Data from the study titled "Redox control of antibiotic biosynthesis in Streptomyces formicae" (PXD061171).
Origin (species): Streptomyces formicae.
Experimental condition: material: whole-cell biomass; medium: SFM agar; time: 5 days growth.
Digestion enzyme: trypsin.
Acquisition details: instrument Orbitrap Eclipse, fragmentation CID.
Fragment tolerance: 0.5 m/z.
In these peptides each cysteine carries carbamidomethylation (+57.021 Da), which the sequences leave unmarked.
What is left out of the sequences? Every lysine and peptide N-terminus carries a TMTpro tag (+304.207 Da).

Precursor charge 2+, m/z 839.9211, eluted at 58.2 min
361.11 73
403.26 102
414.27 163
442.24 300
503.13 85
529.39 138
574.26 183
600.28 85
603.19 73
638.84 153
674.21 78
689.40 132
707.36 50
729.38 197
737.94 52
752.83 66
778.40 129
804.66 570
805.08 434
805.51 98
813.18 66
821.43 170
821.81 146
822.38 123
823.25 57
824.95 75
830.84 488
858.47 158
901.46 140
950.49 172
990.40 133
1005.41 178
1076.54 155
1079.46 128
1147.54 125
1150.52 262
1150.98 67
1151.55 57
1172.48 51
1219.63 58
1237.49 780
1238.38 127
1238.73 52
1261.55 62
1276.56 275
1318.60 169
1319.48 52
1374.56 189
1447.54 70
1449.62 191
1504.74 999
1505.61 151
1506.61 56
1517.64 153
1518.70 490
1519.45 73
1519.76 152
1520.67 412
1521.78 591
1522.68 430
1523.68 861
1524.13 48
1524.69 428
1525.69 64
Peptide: HSAEEFAAELDR 0.99
Formula: C66[13C]7H112N18[15N]2O25 | Mass error: -0.4 ppm | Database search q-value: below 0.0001 | Protein: Zinc protease (KY5_5974, A0A291QHB9) | Residues: 83-94 | Species: Streptomyces formicae | Order not shown by the fragments: L10-D11
Peak annotations:
m/z 403.26: y3
m/z 414.27: a1
m/z 442.24: b1
m/z 529.39: b2
m/z 574.26: b8^2
m/z 600.28: b3
m/z 603.19: y5
m/z 638.84: b9^2
m/z 674.21: y6
m/z 729.38: b4
m/z 752.83: b11^2
m/z 821.43: y7
m/z 830.84: precursor-H2O^2
m/z 858.47: b5
m/z 950.49: y8
m/z 1005.41: b6
m/z 1076.54: b7
m/z 1079.46: y9
m/z 1147.54: b8
m/z 1150.52: y10
m/z 1219.63: y11-H2O
m/z 1237.49: y11
m/z 1238.38: y11 M+1
m/z 1276.56: b9
m/z 1504.74: b11
m/z 1505.61: b11 M+1